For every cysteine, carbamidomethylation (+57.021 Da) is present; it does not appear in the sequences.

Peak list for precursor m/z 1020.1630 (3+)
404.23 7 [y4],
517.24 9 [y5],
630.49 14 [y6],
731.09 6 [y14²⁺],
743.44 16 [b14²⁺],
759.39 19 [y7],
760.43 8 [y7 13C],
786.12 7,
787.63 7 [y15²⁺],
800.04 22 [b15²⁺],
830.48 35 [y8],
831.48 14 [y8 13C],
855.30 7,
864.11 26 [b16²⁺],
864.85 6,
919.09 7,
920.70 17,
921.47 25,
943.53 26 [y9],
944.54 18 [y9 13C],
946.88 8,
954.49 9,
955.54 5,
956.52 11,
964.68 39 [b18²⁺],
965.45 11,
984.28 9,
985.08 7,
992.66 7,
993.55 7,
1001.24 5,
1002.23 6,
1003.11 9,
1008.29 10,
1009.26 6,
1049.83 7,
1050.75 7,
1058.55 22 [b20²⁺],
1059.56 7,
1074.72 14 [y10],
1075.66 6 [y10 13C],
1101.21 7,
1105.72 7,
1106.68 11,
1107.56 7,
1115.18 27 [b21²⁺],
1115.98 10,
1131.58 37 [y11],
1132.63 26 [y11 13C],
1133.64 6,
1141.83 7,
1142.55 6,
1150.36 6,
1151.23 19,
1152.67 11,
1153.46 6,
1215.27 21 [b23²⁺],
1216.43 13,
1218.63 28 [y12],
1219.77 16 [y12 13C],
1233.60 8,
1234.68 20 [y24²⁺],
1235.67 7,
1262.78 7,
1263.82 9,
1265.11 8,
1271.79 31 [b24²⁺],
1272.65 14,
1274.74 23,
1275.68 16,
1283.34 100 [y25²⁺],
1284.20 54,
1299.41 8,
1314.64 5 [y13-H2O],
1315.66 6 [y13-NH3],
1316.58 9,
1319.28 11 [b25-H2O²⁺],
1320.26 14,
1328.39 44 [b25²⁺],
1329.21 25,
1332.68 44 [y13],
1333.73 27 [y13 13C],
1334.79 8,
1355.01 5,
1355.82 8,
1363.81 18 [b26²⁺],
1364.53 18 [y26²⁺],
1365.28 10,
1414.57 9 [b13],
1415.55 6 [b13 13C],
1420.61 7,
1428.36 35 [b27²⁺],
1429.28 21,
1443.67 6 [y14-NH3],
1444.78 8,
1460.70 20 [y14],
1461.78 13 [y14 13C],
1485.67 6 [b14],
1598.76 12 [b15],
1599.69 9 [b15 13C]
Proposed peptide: SGWYPPGHGNVFDALQNSGMLAELLAEGK, probability 99%
Monoisotopic mass: 3057.4655 Da
Mass error: +0.6 ppm
Bond coverage: 18 of 28
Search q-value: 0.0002
Precursor neutral mass: 3057.467 Da
Order not fixed by the main ion series: S1-W3, P6-D13, G28-K29

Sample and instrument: Sample origin: Ceratopteris richardii. Frozen fronds powdered, extracted in Tris/NaCl/NP40 buffer, fractionated by SEC (BioSep SEC-s4000), SP3 bead digestion with trypsin, C18 desalting, Orbitrap Fusion data-dependent CID, 75 min gradient. Sample details: run type: fraction series; material: frond extract; extract: native extract, size exclusion chromatography. The peptides result from digestion with trypsin. The measurements were made on Orbitrap Fusion. The fragment scans are low resolution (about ±0.5 m/z).